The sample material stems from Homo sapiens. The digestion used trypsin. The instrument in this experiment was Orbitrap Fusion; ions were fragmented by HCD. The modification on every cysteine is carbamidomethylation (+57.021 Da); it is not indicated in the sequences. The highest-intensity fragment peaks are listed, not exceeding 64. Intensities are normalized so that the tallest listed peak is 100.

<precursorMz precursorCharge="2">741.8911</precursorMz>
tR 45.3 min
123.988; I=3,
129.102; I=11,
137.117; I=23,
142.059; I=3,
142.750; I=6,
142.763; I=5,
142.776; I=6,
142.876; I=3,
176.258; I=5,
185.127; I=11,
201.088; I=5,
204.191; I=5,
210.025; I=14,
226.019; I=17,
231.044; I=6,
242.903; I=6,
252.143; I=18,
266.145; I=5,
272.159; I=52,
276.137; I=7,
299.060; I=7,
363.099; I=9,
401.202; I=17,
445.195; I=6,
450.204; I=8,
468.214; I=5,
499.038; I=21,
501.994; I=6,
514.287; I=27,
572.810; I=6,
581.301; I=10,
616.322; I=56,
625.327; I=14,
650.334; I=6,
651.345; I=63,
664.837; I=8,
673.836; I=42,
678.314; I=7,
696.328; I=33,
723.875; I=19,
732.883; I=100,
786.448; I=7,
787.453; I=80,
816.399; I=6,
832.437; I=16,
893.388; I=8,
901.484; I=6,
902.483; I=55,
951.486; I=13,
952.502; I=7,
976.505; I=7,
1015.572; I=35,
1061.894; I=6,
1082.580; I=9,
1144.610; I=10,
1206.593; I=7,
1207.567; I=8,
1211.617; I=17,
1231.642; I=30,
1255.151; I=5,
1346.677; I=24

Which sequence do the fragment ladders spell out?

Precursor m/z 741.8911, charge 2+, neutral mass 1481.768 Da.

Series: y; read from: C-terminus; start: water plus a proton (19.018):
y1 185.127: +166.109 = R(+10.01)
y2 272.159: +87.032 = S
y3 401.202: +129.043 = E
y4 514.287: +113.085 = L/I
y5 651.345: +137.058 = H
y6 787.453: +136.108 = K(+8.01)
y7 902.483: +115.030 = D
y8 1015.572: +113.089 = L/I
y9 1144.610: +129.038 = E
y10 1231.642: +87.032 = S
y11 1346.677: +115.035 = D
From the last y ion up to MH+: 136.10 = K(+8.01)

Beginning at a proton (1.007), read the b ions from the N-terminus:
b? 252.143: +251.136 = an unassigned stretch
b? 468.214: +216.071 = perhaps D + T, or E + S (order unknown)
b? 581.301: +113.087 = L/I
b? 696.328: +115.027 = D
b? 832.437: +136.109 = K(+8.01)
b? 1082.580: +250.143 = perhaps H + L/I (order unknown)
b? 1211.617: +129.037 = E
From the last b ion to the whole peptide (MH+, less water): 253.15 = perhaps P + R (order unknown)

The matching peptide is K[Label:13C(6)15N(2)]DSELDK[Label:13C(6)15N(2)]HLESR[Label:13C(6)15N(4)]; 1481.768 Da is its calculated mass. These steps cannot tell L from I.

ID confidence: secure, 99%
Peak identities:
| m/z | ion |
|---|---|
| 185.13 | y1 |
| 272.16 | y2 |
| 401.20 | y3 |
| 514.29 | y4 |
| 651.35 | y5 |
| 787.45 | y6 |
| 902.48 | y7 |
| 1015.57 | y8 |
| 1144.61 | y9 |
| 572.81 | y9^2+ |
| 1231.64 | y10 |
| 616.32 | y10^2+ |
| 1346.68 | y11 |
| 673.84 | y11^2+ |
| 252.14 | b2 |
| 468.21 | b4 |
| 581.30 | b5 |
| 696.33 | b6 |
| 832.44 | b7 |
| 1082.58 | b9 |
| 1211.62 | b10 |
| 664.84 | y11-H2O^2+ |
| 450.20 | b4-H2O |
| 678.31 | b6-H2O |
| 951.49 | b8-H2O |
| 732.88 | precursor-H2O^2+ |
| 445.20 | int. DSEL |